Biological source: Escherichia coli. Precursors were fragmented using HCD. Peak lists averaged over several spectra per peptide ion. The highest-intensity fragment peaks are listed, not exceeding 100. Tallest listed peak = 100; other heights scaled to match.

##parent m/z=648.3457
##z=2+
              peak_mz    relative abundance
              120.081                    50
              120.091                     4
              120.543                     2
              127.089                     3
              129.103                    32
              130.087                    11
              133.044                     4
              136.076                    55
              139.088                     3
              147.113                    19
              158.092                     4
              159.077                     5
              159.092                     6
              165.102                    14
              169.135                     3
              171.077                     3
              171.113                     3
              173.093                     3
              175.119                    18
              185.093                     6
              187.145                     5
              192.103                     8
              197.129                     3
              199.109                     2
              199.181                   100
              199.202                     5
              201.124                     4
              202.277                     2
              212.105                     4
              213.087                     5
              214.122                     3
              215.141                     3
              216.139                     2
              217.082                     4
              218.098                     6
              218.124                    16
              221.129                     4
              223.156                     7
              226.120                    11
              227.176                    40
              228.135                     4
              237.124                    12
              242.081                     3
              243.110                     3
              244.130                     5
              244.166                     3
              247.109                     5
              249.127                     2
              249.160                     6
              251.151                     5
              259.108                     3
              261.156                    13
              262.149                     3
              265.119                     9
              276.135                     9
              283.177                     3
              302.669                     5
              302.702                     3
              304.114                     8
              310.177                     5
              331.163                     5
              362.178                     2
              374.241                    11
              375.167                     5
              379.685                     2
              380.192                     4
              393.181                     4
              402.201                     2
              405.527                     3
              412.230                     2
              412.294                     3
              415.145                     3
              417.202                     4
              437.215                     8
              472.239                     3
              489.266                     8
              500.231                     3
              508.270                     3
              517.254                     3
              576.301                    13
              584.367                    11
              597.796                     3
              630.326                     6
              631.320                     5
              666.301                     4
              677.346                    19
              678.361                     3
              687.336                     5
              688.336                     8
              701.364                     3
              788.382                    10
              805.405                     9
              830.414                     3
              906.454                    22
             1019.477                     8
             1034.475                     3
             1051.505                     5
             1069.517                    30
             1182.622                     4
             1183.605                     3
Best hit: IIYTQTSDLNK [0.50] / LIYTQTSDLNK [0.50]
Annotated peaks (first sequence): y(1) = 147.113 | y(2) = 261.156 | y(3) = 374.241 | y(4) = 489.266 | y(5) = 576.301 | y(6) = 677.346 | y(7) = 805.405 | y(8) = 906.454 | y(9) = 1069.517 | b(2) = 227.176 | y(1)-H2O = 129.103 | y(1)-NH3 = 130.087 | y(2)-NH3 = 244.130 | y(4)-NH3 = 472.239 | y(7)-NH3 = 788.382 | y(9)-H2O = 1051.505 | a(2) = 199.181 | LN internal = 228.135 | YT-CO internal = 237.124 | YT-H2O internal = 247.109 | YT internal = 265.119 | TSD internal = 304.114 | TQT internal = 331.163 | YTQ-H2O internal = 375.167 | YTQ internal = 393.181 | TSDL internal = 417.202 | imm Y = 136.076 | y(6) M+1 = 678.361